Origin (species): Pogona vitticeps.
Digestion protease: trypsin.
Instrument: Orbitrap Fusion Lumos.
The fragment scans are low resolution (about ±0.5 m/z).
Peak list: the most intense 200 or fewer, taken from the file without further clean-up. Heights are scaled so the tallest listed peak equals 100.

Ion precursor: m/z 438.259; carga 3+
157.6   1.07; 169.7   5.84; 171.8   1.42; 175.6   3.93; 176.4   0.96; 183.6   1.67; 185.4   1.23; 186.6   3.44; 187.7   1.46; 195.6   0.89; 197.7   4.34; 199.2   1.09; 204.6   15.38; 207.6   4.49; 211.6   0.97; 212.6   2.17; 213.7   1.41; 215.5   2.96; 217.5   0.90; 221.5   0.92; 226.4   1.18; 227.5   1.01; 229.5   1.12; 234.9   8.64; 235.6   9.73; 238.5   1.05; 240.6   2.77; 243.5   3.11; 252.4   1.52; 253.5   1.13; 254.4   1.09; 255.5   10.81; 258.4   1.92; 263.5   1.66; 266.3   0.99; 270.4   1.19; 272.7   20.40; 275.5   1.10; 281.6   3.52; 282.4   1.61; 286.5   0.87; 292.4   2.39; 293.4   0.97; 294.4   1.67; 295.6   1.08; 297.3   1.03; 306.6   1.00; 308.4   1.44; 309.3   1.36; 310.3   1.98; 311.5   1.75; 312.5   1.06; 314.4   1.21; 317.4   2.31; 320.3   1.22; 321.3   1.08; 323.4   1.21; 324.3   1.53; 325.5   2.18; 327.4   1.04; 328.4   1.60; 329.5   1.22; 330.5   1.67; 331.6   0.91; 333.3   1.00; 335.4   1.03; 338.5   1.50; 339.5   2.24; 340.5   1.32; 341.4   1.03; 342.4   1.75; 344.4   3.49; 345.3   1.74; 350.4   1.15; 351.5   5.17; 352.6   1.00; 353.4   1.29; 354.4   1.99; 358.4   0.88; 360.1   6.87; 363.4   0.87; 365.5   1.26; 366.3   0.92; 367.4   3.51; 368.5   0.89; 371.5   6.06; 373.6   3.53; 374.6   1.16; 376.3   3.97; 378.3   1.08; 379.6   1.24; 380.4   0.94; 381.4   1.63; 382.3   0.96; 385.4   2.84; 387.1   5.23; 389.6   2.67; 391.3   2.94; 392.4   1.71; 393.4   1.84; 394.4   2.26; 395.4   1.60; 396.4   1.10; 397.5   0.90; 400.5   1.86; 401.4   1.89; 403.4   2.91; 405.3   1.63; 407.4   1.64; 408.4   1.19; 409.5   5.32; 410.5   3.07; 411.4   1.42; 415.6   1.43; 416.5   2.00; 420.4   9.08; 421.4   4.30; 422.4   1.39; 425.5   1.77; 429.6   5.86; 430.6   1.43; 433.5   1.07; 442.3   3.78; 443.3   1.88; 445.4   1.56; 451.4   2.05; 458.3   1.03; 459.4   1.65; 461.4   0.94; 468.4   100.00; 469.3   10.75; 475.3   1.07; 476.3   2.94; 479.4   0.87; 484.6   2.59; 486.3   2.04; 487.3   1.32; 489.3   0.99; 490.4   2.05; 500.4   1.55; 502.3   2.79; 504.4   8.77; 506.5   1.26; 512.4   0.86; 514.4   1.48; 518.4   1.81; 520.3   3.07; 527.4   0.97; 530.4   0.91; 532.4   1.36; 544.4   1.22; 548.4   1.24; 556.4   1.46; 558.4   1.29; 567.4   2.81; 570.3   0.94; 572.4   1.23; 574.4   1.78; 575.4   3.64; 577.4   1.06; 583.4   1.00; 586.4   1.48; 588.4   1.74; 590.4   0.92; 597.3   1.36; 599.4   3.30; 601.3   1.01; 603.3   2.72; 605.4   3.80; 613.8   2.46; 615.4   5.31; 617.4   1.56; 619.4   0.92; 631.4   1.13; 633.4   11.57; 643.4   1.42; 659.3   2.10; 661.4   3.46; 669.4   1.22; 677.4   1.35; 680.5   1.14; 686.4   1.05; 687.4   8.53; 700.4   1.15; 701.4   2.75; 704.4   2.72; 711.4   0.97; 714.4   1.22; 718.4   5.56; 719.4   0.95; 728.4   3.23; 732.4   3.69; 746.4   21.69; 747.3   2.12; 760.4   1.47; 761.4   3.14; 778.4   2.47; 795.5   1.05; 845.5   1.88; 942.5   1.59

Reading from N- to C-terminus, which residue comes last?
Arginine, written R.

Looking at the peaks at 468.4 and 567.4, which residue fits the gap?
A residue mass of 99.1, that of valine (V), matches the observed gap of 99.0.

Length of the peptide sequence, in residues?
11 residues in total.

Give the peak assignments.
468.4,y4
234.9,y4 2+
567.4,y5
633.4,b5
746.4,b6
469.3,y4 13C
747.3,b6 13C

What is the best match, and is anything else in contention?
IEKFDLVPVPR
Estimated probability: 99%
Lower-ranked matches: none